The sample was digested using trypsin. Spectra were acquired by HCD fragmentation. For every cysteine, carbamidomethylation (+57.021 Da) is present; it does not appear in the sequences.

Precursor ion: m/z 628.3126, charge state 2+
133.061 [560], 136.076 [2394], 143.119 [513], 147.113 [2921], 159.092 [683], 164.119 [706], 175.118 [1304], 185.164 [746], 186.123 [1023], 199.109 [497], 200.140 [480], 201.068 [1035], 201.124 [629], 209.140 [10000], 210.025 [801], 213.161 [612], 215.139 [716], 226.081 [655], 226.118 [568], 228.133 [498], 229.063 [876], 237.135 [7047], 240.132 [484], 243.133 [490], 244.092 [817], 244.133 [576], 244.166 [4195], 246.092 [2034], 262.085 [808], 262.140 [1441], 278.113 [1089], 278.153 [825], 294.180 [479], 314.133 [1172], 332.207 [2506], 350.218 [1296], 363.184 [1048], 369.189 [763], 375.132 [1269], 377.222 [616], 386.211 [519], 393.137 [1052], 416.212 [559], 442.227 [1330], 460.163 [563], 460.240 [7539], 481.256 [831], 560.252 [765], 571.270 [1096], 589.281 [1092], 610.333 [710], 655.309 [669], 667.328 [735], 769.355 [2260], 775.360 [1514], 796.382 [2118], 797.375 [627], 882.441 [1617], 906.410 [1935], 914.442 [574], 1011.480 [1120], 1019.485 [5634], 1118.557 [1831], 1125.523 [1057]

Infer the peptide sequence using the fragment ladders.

The precursor appears at m/z 628.3126 with charge 2+; its neutral mass is 1254.611 Da.

y ions, from the C-terminus, starting at water plus a proton (19.018):
y1 147.113: +128.095 = K
y2 262.140: +115.027 = D
y3 363.184: +101.044 = T
y4 460.240: +97.056 = P
y5 589.281: +129.041 = E
y6 775.360: +186.079 = W
y7 906.410: +131.050 = M
y8 1019.485: +113.075 = L/I
y9 1118.557: +99.072 = V
Whole peptide (MH+) minus the last y ion: 137.06 = H

From a start of one proton (1.007), the b ions read from the N-terminal end:
b2 237.135: +236.128 = a gap consistent with H + V
b3 350.218: +113.083 = L/I
b4 481.256: +131.038 = M
b5 667.328: +186.072 = W
b6 796.382: +129.054 = E

The match is HVLMWEPTDK (calculated mass 1254.607 Da). Note that the steps do not separate L from I.

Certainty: 0.99
Fragment assignments:
y1 +K	147.113
y2 +D	262.140
y3 +T	363.184
y4 +P	460.240
y5 +E	589.281
y6 +W	775.360
y7 +M	906.410
y8 +L	1019.485
y9 +V	1118.557
b2 +HV	237.135
b3 +L	350.218
b4 +M	481.256
b5 +W	667.328
b6 +E	796.382
y2-H2O	244.133
y4-H2O	442.227
y5-H2O	571.270
b3-H2O	332.207
a2	209.140
VL-CO internal	185.164
PT internal	199.109
VL internal	213.161
PTD internal	314.133
LMWE internal	560.252
immonium W	159.092
Looks chimeric with: MNEINYDVMK (2+, m/z 628.79): b2 246.092, y2 278.153, b3 375.132, y3 377.222, y5 655.309, y6 769.355, y7 882.441, y8 1011.480, y9 1125.523